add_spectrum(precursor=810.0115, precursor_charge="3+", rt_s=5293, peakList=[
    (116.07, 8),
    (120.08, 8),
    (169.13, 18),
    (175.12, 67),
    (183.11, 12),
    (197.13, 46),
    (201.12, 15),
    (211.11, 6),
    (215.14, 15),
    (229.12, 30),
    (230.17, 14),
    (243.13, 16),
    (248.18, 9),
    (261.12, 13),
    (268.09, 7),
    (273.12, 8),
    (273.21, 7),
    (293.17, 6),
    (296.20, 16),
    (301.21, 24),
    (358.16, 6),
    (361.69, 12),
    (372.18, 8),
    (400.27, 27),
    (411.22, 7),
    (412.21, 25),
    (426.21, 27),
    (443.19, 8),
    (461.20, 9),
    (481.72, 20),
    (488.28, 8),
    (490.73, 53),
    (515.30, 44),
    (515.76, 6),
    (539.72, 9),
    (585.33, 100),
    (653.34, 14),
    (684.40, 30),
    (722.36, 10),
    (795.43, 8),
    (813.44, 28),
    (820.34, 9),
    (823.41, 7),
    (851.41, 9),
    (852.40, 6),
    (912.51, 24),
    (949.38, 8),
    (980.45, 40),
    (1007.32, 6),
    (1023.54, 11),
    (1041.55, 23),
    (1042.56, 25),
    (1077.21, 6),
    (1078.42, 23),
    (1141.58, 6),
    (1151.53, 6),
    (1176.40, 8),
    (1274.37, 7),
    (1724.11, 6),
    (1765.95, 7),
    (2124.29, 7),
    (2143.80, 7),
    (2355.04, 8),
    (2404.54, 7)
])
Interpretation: [TMT6plex]-AVDS[Phospho]S[Phospho]S[Phospho]EEIEVEVPVVDR (strong)
Mods: a TMT 6/10/11-plex tag on the N-terminus, phosphorylation on S4, phosphorylation on S5 and phosphorylation on S6; Elemental formula: C90[13C]4H158N22[15N]O45P3; Calculated monoisotopic mass: 2427.0100 Da; Mass error: +1.1 ppm; Backbone bonds with an ion: 11 of 17; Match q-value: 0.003; Protein match: Soluble lamin-associated protein of 75 kDa (FAM169A, Q9Y6X4); Position in protein: 632-649; Organism: Homo sapiens; Neutral mass: 2427.013 Da
Assigned peaks:
y1 175.12
y4 488.28
y5 585.33
y5++ 293.17
y6 684.40
y7 813.44
y8 912.51
y9 1041.55
b1 301.21
b2 400.27
b3 515.30
b8 1274.37
y2-NH3 273.12
y3-NH3 372.18
y7-H2O 795.43
y9-H2O 1023.54
b8-H3PO4 1176.40
a1 273.21
internal VP-CO 169.13
internal VP 197.13
internal EV-CO 201.12
internal EV-H2O 211.11
internal EI-CO 215.14
internal EV 229.12
internal EI 243.13
internal VPV 296.20
internal EVE 358.16
internal PVVD 411.22
whole tag 230.17
y9 isotope 1042.56

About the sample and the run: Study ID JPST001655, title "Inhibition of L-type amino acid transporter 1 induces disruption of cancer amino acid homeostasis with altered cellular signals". The material is from Homo sapiens. Sample details: material: biliary tract cancer cells; strain: KKU-100; time: 15 min; extract: Fe(III)-IMAC phosphopeptide enrichment. Proteolysis was carried out with trypsin. Run on Q Exactive.